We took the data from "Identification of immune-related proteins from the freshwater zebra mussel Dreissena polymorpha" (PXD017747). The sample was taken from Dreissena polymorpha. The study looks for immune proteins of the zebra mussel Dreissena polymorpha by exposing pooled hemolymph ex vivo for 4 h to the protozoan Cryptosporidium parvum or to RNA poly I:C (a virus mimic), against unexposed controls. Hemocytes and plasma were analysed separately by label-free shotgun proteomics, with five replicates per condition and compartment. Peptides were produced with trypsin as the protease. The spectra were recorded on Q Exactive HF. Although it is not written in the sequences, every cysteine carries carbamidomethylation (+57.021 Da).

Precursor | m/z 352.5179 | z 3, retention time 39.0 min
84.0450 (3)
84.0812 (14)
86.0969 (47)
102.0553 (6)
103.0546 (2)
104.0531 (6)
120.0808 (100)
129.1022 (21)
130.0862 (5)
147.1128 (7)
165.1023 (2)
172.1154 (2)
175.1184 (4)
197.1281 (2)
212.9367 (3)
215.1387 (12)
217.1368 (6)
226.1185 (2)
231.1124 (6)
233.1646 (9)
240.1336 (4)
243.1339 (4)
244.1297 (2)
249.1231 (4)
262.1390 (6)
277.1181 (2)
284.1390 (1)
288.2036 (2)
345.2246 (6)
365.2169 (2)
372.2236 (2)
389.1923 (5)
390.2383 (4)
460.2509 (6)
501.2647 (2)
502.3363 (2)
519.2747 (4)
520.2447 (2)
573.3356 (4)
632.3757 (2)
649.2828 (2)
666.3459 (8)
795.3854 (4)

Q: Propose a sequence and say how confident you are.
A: FLEFEKDK (0.99)

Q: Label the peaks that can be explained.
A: 84.0450 [E-H2O immonium], 84.0812 [K-NH3 immonium], 86.0969 [L/I immonium], 102.0553 [E immonium], 120.0808 [F immonium], 129.1022 [y1-H2O], 130.0862 [y1-NH3], 147.1128 [y1], 215.1387 [internal-LE-CO], 233.1646 [a2], 243.1339 [internal-LE], 244.1297 [y2-H2O], 249.1231 [internal-EF-CO], 262.1390 [y2], 277.1181 [internal-EF], 372.2236 [y3-H2O], 389.1923 [b6-NH3²⁺], 390.2383 [y3], 501.2647 [y4-H2O], 519.2747 [y4], 666.3459 [y5], 795.3854 [y6]